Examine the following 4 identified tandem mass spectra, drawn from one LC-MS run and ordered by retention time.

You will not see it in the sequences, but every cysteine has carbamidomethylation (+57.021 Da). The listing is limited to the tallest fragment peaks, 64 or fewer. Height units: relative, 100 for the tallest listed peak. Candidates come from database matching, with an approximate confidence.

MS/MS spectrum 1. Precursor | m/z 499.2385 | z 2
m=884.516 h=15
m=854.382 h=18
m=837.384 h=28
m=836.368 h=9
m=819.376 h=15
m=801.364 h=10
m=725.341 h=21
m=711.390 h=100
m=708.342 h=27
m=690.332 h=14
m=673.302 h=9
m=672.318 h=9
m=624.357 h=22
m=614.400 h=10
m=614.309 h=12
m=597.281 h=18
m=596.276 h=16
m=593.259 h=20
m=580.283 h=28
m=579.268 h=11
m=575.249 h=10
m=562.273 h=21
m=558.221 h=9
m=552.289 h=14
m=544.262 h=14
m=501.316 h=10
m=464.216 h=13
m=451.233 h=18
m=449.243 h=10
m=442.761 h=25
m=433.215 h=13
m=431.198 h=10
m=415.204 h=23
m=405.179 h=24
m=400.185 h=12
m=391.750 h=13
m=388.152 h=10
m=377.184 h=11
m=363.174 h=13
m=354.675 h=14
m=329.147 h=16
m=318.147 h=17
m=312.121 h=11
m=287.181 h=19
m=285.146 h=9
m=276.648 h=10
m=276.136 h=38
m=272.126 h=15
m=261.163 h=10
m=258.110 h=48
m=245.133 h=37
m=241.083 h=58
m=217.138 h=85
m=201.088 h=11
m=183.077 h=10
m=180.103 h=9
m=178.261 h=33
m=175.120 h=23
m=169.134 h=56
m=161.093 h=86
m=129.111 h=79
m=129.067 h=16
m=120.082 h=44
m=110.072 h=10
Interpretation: LMSTFQEAA
Confidence: almost certain, 99%
Lower-ranked matches: none close
Neutral mass: 996.462 Da
Labelled peaks:
m=884.516 h=15 [?]
m=854.382 h=18 [?]
m=837.384 h=28 [b7]
m=836.368 h=9 [?]
m=819.376 h=15 [b7-H2O]
m=801.364 h=10 [?]
m=725.341 h=21 [?]
m=711.390 h=100 [?]
m=708.342 h=27 [b6]
m=690.332 h=14 [b6-H2O]
m=673.302 h=9 [?]
m=672.318 h=9 [?]
m=624.357 h=22 [?]
m=614.400 h=10 [?]
m=614.309 h=12 [?]
m=597.281 h=18 [?]
m=596.276 h=16 [?]
m=593.259 h=20 [?]
m=580.283 h=28 [b5]
m=579.268 h=11 [?]
m=575.249 h=10 [?]
m=562.273 h=21 [b5-H2O]
m=558.221 h=9 [?]
m=552.289 h=14 [a5]
m=544.262 h=14 [?]
m=501.316 h=10 [?]
m=464.216 h=13 [internal STFQ]
m=451.233 h=18 [?]
m=449.243 h=10 [?]
m=442.761 h=25 [?]
m=433.215 h=13 [b4]
m=431.198 h=10 [?]
m=415.204 h=23 [b4-H2O]
m=405.179 h=24 [internal FQE]
m=400.185 h=12 [y4-H2O]
m=391.750 h=13 [?]
m=388.152 h=10 [?]
m=377.184 h=11 [internal TFQ]
m=363.174 h=13 [?]
m=354.675 h=14 [?]
m=329.147 h=16 [internal QEA]
m=318.147 h=17 [?]
m=312.121 h=11 [?]
m=287.181 h=19 [?]
m=285.146 h=9 [?]
m=276.648 h=10 [?]
m=276.136 h=38 [?]
m=272.126 h=15 [y3-H2O]
m=261.163 h=10 [?]
m=258.110 h=48 [?]
m=245.133 h=37 [b2]
m=241.083 h=58 [?]
m=217.138 h=85 [a2]
m=201.088 h=11 [?]
m=183.077 h=10 [?]
m=180.103 h=9 [?]
m=178.261 h=33 [?]
m=175.120 h=23 [?]
m=169.134 h=56 [?]
m=161.093 h=86 [y2]
m=129.111 h=79 [?]
m=129.067 h=16 [?]
m=120.082 h=44 [imm(F)]
m=110.072 h=10 [?]

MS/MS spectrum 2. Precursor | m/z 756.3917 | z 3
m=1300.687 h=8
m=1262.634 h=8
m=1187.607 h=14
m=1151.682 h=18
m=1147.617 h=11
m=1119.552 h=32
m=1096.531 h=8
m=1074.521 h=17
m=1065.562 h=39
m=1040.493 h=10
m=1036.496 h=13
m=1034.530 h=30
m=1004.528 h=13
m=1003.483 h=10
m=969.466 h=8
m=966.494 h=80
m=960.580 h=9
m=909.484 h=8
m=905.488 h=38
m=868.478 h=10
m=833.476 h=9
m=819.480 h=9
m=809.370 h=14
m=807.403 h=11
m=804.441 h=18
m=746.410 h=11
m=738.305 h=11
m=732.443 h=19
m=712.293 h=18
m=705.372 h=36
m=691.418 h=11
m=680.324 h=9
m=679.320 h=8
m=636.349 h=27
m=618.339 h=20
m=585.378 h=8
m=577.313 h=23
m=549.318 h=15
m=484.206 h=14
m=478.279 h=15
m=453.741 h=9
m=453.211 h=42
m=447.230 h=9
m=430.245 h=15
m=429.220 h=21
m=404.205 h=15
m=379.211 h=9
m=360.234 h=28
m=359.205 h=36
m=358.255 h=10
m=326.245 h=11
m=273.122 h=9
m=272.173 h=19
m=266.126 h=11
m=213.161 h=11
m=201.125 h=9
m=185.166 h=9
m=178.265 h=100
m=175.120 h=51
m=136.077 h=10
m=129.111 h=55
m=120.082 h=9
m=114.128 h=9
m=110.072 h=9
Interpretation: HQIVASPN(deam)GVDLETVQFASPR with an M+1 precursor
Confidence: highly likely, 90%
Lower-ranked matches: none close
Neutral mass: 2266.153 Da (M+1 peak)
Labelled peaks:
m=1300.687 h=8 [?]
m=1262.634 h=8 [y11]
m=1187.607 h=14 [?]
m=1151.682 h=18 [?]
m=1147.617 h=11 [y10]
m=1119.552 h=32 [b11]
m=1096.531 h=8 [?]
m=1074.521 h=17 [?]
m=1065.562 h=39 [?]
m=1040.493 h=10 [?]
m=1036.496 h=13 [?]
m=1034.530 h=30 [y9]
m=1004.528 h=13 [b10]
m=1003.483 h=10 [?]
m=969.466 h=8 [?]
m=966.494 h=80 [?]
m=960.580 h=9 [?]
m=909.484 h=8 [?]
m=905.488 h=38 [y8]
m=868.478 h=10 [?]
m=833.476 h=9 [?]
m=819.480 h=9 [?]
m=809.370 h=14 [?]
m=807.403 h=11 [y15-NH3^2]
m=804.441 h=18 [y7]
m=746.410 h=11 [?]
m=738.305 h=11 [?]
m=732.443 h=19 [?]
m=712.293 h=18 [?]
m=705.372 h=36 [y6]
m=691.418 h=11 [?]
m=680.324 h=9 [?]
m=679.320 h=8 [?]
m=636.349 h=27 [b6]
m=618.339 h=20 [b6-H2O]
m=585.378 h=8 [?]
m=577.313 h=23 [y5]
m=549.318 h=15 [b5]
m=484.206 h=14 [internal PN(deam)GVD]
m=478.279 h=15 [b4]
m=453.741 h=9 [?]
m=453.211 h=42 [?]
m=447.230 h=9 [?]
m=430.245 h=15 [y4]
m=429.220 h=21 [?]
m=404.205 h=15 [?]
m=379.211 h=9 [b3]
m=360.234 h=28 [?]
m=359.205 h=36 [y3]
m=358.255 h=10 [?]
m=326.245 h=11 [?]
m=273.122 h=9 [?]
m=272.173 h=19 [y2]
m=266.126 h=11 [b2]
m=213.161 h=11 [?]
m=201.125 h=9 [?]
m=185.166 h=9 [?]
m=178.265 h=100 [?]
m=175.120 h=51 [y1]
m=136.077 h=10 [?]
m=129.111 h=55 [?]
m=120.082 h=9 [imm(F)]
m=114.128 h=9 [?]
m=110.072 h=9 [imm(H)]

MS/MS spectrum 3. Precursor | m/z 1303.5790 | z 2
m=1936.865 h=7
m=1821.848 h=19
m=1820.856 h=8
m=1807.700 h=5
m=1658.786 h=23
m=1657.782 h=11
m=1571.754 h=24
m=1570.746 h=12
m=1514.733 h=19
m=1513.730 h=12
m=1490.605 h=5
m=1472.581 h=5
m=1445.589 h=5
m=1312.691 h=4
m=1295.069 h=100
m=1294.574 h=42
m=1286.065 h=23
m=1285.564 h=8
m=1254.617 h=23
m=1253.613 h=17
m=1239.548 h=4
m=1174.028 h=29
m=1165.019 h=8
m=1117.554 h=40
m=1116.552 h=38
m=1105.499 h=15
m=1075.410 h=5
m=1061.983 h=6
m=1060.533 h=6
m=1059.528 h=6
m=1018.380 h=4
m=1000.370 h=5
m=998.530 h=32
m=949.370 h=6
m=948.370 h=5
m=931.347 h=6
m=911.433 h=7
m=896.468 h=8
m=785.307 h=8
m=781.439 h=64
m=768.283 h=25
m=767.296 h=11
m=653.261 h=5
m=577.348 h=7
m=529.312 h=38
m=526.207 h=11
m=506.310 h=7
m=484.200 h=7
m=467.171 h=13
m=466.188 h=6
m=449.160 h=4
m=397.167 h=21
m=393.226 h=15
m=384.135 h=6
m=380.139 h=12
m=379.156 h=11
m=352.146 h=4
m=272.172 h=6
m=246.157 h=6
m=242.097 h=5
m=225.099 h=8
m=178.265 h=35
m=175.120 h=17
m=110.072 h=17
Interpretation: QMHSWDYSGPYHGYDGFAIFAR with an M+1 precursor
Confidence: almost certain, 99%
Lower-ranked matches: none close
Neutral mass: 2605.143 Da (M+1 peak)
Labelled peaks:
m=1936.865 h=7 [?]
m=1821.848 h=19 [y16 M+1]
m=1820.856 h=8 [y16]
m=1807.700 h=5 [b15-NH3]
m=1658.786 h=23 [y15 M+1]
m=1657.782 h=11 [y15]
m=1571.754 h=24 [y14 M+1]
m=1570.746 h=12 [y14]
m=1514.733 h=19 [y13 M+1]
m=1513.730 h=12 [y13]
m=1490.605 h=5 [?]
m=1472.581 h=5 [b12-NH3]
m=1445.589 h=5 [?]
m=1312.691 h=4 [?]
m=1295.069 h=100 [precursor-NH3^2 M+1]
m=1294.574 h=42 [precursor-NH3^2]
m=1286.065 h=23 [?]
m=1285.564 h=8 [?]
m=1254.617 h=23 [y11 M+1]
m=1253.613 h=17 [y11]
m=1239.548 h=4 [?]
m=1174.028 h=29 [?]
m=1165.019 h=8 [y20-NH3^2]
m=1117.554 h=40 [y10 M+1]
m=1116.552 h=38 [y10]
m=1105.499 h=15 [?]
m=1075.410 h=5 [?]
m=1061.983 h=6 [?]
m=1060.533 h=6 [y9 M+1]
m=1059.528 h=6 [y9]
m=1018.380 h=4 [b8-NH3]
m=1000.370 h=5 [?]
m=998.530 h=32 [?]
m=949.370 h=6 [b7 M+1]
m=948.370 h=5 [b7]
m=931.347 h=6 [b7-NH3]
m=911.433 h=7 [?]
m=896.468 h=8 [y8]
m=785.307 h=8 [b6]
m=781.439 h=64 [y7]
m=768.283 h=25 [b6-NH3]
m=767.296 h=11 [b6-H2O]
m=653.261 h=5 [?]
m=577.348 h=7 [y5]
m=529.312 h=38 [?]
m=526.207 h=11 [internal HSWD]
m=506.310 h=7 [y4]
m=484.200 h=7 [b4]
m=467.171 h=13 [b4-NH3]
m=466.188 h=6 [b4-H2O]
m=449.160 h=4 [?]
m=397.167 h=21 [b3]
m=393.226 h=15 [y3]
m=384.135 h=6 [?]
m=380.139 h=12 [b3-NH3]
m=379.156 h=11 [b3-H2O]
m=352.146 h=4 [?]
m=272.172 h=6 [?]
m=246.157 h=6 [y2]
m=242.097 h=5 [b2-H2O]
m=225.099 h=8 [internal HS]
m=178.265 h=35 [?]
m=175.120 h=17 [y1]
m=110.072 h=17 [imm(H)]

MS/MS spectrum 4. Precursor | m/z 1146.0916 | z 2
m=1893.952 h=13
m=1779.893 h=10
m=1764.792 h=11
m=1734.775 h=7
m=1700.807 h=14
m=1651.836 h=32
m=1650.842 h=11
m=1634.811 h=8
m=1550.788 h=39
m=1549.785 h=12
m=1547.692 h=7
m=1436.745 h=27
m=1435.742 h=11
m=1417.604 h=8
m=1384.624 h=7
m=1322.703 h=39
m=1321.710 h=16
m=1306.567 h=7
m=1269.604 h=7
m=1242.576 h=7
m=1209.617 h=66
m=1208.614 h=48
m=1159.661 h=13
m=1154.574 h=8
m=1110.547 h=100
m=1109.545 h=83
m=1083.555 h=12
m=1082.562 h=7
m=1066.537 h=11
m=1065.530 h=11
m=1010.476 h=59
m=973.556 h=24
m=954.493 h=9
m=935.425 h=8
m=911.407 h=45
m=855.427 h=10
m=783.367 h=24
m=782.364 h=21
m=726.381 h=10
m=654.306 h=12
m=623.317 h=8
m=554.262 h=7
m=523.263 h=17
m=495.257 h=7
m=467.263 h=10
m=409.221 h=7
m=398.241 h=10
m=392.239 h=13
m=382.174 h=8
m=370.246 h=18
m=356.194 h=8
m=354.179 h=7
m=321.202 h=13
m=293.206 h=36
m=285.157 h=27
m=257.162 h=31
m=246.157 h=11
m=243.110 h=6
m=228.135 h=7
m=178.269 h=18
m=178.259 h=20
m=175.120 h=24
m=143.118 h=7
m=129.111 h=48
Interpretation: GGGILNQTNNLVVVEQMNYAR with an M+1 precursor
Confidence: almost certain, 98%
Lower-ranked matches: none close
Neutral mass: 2290.169 Da (M+1 peak)
Labelled peaks:
m=1893.952 h=13 [?]
m=1779.893 h=10 [?]
m=1764.792 h=11 [?]
m=1734.775 h=7 [?]
m=1700.807 h=14 [?]
m=1651.836 h=32 [y14 M+1]
m=1650.842 h=11 [y14]
m=1634.811 h=8 [?]
m=1550.788 h=39 [y13 M+1]
m=1549.785 h=12 [y13]
m=1547.692 h=7 [?]
m=1436.745 h=27 [y12 M+1]
m=1435.742 h=11 [y12]
m=1417.604 h=8 [?]
m=1384.624 h=7 [?]
m=1322.703 h=39 [y11 M+1]
m=1321.710 h=16 [y11]
m=1306.567 h=7 [?]
m=1269.604 h=7 [?]
m=1242.576 h=7 [?]
m=1209.617 h=66 [y10 M+1]
m=1208.614 h=48 [y10]
m=1159.661 h=13 [?]
m=1154.574 h=8 [?]
m=1110.547 h=100 [y9 M+1]
m=1109.545 h=83 [y9]
m=1083.555 h=12 [?]
m=1082.562 h=7 [b11]
m=1066.537 h=11 [b11-NH3 M+1]
m=1065.530 h=11 [b11-NH3]
m=1010.476 h=59 [y8]
m=973.556 h=24 [?]
m=954.493 h=9 [?]
m=935.425 h=8 [?]
m=911.407 h=45 [y7]
m=855.427 h=10 [b9]
m=783.367 h=24 [y6 M+1]
m=782.364 h=21 [y6]
m=726.381 h=10 [?]
m=654.306 h=12 [y5]
m=623.317 h=8 [b7-NH3]
m=554.262 h=7 [?]
m=523.263 h=17 [y4]
m=495.257 h=7 [b6-NH3]
m=467.263 h=10 [?]
m=409.221 h=7 [y3]
m=398.241 h=10 [b5]
m=392.239 h=13 [?]
m=382.174 h=8 [?]
m=370.246 h=18 [a5]
m=356.194 h=8 [internal LNQ]
m=354.179 h=7 [?]
m=321.202 h=13 [?]
m=293.206 h=36 [?]
m=285.157 h=27 [b4]
m=257.162 h=31 [a4]
m=246.157 h=11 [y2]
m=243.110 h=6 [?]
m=228.135 h=7 [internal GGI]
m=178.269 h=18 [?]
m=178.259 h=20 [?]
m=175.120 h=24 [y1]
m=143.118 h=7 [?]
m=129.111 h=48 [?]

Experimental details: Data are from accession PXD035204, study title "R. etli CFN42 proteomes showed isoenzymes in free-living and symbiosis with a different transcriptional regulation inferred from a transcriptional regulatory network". Species sampled: Rhizobium etli CFN 42. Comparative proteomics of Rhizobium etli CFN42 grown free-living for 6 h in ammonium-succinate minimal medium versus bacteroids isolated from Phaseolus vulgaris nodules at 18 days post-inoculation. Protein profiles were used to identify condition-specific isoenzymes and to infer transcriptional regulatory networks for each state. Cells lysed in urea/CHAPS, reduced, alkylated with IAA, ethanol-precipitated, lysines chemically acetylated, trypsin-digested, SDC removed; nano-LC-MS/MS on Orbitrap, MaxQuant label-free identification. Sample details: strain: CFN42; material: bacteroids from root nodules; setting: symbiosis with Phaseolus vulgaris; time: 18 days post-inoculation. Proteolytic enzyme: trypsin. Setup: LTQ, HCD.